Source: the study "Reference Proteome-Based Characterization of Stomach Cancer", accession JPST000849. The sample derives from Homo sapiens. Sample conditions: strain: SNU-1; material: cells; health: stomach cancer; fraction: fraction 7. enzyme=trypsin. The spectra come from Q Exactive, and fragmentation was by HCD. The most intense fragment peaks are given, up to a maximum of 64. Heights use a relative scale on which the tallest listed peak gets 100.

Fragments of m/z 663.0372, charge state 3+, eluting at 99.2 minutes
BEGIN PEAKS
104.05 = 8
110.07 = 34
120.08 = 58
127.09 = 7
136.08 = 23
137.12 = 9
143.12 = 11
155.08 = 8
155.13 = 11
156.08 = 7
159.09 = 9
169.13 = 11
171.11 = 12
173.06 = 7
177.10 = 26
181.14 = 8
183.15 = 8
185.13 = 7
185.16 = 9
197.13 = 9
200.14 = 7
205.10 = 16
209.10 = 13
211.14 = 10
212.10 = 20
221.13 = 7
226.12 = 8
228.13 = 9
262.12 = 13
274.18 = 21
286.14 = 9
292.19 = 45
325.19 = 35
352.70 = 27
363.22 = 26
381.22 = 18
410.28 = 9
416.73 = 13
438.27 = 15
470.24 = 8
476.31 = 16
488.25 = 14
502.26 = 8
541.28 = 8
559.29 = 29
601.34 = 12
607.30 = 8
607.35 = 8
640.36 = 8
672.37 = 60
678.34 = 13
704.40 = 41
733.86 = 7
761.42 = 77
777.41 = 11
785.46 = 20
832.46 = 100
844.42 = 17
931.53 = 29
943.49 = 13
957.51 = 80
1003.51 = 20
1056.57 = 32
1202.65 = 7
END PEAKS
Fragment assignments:
- 155.13: y_1 +K(+8)
- 292.19: y_2 +H
- 363.22: y_3 +A
- 476.31: y_4 +L
- 607.35: y_5 +M
- 704.40: y_6 +P
- 352.70: y_6^2
- 761.42: y_7 +G
- 381.22: y_7^2
- 832.46: y_8 +A
- 416.73: y_8^2
- 931.53: y_9 +V
- 1202.65: y_12 +GDV
- 211.14: b_2 +IP
- 325.19: b_3 +N
- 438.27: b_4 +I
- 601.34: b_5 +Y
- 672.37: b_6 +A
- 785.46: b_7 +I
- 957.51: b_9 +GD
- 1056.57: b_10 +V
- 137.12: y_1-H2O
- 274.18: y_2-H2O
- 183.15: a_2
- 410.28: a_4
- 127.09: internal-GP-CO
- 143.12: internal-IG-CO
- 155.08: internal-GP
- 171.11: internal-IG
- 173.06: internal-GD
- 185.13: internal-AI
- 200.14: internal-NI-CO
- 209.10: internal-AH
- 212.10: internal-PN
- 226.12: internal-AGP
- 228.13: internal-NI
- 488.25: internal-PNIY
- 559.29: internal-PNIYA
- 104.05: imm(M)
- 110.07: imm(H)
- 136.08: imm(Y)
Peptide: IPNIYAIGDVVAGPMLAHK(+8) (95%)
Modified residues: a heavy SILAC label on K19
Calculated monoisotopic mass: 1986.0852 Da
Intensity explained: 76%
Bond coverage: 16 of 18
Taxon: Homo sapiens
Neutral mass: 1986.090 Da